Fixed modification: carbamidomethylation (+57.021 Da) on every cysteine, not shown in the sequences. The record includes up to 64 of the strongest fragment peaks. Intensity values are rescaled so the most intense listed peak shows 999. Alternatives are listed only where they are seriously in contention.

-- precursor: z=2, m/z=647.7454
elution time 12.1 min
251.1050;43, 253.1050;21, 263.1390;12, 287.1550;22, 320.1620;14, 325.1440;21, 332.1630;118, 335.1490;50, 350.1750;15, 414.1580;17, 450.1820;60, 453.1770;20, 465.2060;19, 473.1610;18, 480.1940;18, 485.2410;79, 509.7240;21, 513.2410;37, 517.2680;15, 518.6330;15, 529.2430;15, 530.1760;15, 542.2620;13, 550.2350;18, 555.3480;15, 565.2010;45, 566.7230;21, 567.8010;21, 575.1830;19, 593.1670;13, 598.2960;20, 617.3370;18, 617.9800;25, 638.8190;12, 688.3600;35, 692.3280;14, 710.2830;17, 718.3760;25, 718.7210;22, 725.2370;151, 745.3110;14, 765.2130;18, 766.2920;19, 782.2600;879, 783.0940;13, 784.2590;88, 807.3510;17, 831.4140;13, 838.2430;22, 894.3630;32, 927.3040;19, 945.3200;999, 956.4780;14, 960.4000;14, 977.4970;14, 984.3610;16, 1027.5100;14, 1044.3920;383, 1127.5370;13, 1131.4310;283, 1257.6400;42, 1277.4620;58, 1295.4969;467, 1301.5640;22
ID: YSVYGCDDCR
Certainty: high
Next best: nothing close
Mods: only the fixed ones
Calculated mass: 1293.4754 Da
Cleavages seen: 8 of 9
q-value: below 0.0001
Measured neutral mass: 1293.476 Da
Ion assignments: y2+ (335.1490) | y3+ (450.1820) | y4+ (565.2010) | y5+ (725.2370) | y6+ (782.2600) | y7+ (945.3200) | y7++ (473.1610) | y8+ (1044.3920) | y9+ (1131.4310) | b2+ (251.1050) | b3+ (350.1750) | b4+ (513.2410) | y7-H2O+ (927.3040) | b3-H2O+ (332.1630) | a4+ (485.2410) | internal-VY (263.1390) | internal-VYG (320.1620) | internal-VYGC (480.1940)

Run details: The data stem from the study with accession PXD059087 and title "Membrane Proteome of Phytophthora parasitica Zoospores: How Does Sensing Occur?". The biological material was derived from Phytophthora nicotianae. Experimental condition: material: zoospore flagella membrane fraction; time: zoospore stage; medium: V8 liquid medium, then 2% water agar for 7 days, zoospores released in water; extract: membrane-enriched (Mem-PER), SDS-PAGE gel band in-gel tryptic digest. The proteins had been digested by trypsin. Source instrument: timsTOF Pro.